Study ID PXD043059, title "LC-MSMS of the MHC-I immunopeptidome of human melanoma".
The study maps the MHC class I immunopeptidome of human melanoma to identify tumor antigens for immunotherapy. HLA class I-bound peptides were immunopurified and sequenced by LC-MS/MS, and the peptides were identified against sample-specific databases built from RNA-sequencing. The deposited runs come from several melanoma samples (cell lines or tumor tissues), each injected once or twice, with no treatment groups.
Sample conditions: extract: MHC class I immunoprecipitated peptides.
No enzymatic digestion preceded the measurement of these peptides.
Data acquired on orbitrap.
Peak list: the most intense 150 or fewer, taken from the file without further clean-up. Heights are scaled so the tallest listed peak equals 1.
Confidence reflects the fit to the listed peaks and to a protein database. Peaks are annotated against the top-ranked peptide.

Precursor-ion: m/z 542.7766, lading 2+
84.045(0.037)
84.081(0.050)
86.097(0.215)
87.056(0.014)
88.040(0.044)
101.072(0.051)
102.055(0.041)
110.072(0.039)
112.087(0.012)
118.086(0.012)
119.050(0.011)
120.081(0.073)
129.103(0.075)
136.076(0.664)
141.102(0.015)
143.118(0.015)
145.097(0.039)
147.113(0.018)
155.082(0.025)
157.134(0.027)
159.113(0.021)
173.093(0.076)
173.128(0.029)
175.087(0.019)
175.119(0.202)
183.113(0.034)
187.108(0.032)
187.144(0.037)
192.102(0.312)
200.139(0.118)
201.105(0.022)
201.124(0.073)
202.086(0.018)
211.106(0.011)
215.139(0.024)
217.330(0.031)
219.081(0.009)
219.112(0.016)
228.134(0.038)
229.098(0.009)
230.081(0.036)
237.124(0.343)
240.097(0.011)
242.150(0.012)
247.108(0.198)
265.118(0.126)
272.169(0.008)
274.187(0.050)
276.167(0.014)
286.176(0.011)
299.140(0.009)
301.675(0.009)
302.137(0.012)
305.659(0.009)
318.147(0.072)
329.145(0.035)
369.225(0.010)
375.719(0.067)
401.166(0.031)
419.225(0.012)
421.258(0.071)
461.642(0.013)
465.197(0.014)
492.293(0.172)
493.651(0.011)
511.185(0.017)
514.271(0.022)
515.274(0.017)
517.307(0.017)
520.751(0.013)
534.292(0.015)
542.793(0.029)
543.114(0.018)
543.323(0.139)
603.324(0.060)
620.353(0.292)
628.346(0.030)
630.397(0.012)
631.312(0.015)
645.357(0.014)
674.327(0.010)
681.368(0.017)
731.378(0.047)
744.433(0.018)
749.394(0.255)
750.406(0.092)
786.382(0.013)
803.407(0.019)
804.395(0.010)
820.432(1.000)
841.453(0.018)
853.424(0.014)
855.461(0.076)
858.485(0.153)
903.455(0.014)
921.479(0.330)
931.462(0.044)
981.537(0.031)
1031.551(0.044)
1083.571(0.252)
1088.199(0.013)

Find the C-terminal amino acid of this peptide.
Arginine [R].

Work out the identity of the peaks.
y(7)	820.432
immonium Y	136.076
a(2)	237.124
y(8)	921.479
y(5)	620.353
y(6)	749.394
y(1)	175.119
b(2)-18	247.108
y(4)	492.293
b(2)	265.118
internal TA	173.093
immonium F	120.081
b(3)-18	318.147
y(3)	421.258
y(5)-17	603.324
immonium Q	101.072
y(2)	274.187
y(6)-18	731.378
immonium E	102.055
internal TA-28	145.097
immonium E-18	84.045
internal AEQ	329.145
internal TA-18	155.082
y(7)-17	803.407
internal AF	219.112
b(4)	465.197
immonium R-17	112.087
internal TAE	302.137

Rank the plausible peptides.
* YTAEQAFVR: confident

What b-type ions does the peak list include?
b2 and b4.

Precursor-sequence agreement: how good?
The theoretical value, m/z 542.7747, yields a relative error of +3.4 ppm.

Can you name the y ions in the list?
y1, y2, y3, y4, y5, y6, y7 and y8.

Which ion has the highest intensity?
That peak, m/z 820.432, is y(7): the last 7 residues (AEQAFVR), charge 1+.